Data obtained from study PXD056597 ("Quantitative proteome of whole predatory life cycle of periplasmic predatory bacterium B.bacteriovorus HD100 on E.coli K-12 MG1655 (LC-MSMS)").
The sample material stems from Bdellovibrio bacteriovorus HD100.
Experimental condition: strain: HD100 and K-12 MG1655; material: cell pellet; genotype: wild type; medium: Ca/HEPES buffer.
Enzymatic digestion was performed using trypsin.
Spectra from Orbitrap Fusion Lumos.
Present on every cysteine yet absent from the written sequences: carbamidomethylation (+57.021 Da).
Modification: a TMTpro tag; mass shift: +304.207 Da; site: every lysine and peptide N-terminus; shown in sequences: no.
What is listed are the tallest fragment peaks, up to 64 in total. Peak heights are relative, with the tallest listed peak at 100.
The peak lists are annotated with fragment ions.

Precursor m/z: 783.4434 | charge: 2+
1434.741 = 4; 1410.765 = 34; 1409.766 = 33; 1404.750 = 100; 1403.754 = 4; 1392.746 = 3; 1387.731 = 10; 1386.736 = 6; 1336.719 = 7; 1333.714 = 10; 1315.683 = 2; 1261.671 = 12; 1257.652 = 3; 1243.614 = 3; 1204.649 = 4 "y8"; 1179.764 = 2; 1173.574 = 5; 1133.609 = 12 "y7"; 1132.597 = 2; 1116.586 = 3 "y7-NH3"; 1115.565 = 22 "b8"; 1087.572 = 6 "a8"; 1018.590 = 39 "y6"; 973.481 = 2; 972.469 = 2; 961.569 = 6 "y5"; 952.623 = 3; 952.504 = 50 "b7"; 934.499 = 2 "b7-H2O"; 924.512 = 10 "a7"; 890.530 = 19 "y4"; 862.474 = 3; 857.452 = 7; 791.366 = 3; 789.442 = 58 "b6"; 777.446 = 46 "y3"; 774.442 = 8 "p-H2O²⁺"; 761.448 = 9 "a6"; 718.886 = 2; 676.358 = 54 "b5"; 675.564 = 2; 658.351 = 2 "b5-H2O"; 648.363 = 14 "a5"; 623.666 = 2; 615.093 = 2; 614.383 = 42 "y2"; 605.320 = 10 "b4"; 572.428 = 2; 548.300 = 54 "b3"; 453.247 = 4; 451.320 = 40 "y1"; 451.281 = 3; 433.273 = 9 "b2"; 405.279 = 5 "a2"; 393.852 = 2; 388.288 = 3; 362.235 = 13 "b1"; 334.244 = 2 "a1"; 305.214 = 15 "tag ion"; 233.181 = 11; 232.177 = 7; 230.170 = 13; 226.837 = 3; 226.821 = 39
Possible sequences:
  GADGALYYK (confident)
Modifications: only the fixed ones; Theoretical neutral mass: 1564.8746 Da; Precursor error: -1.5 ppm; Bond coverage: 8 of 8; Species: Bdellovibrio bacteriovorus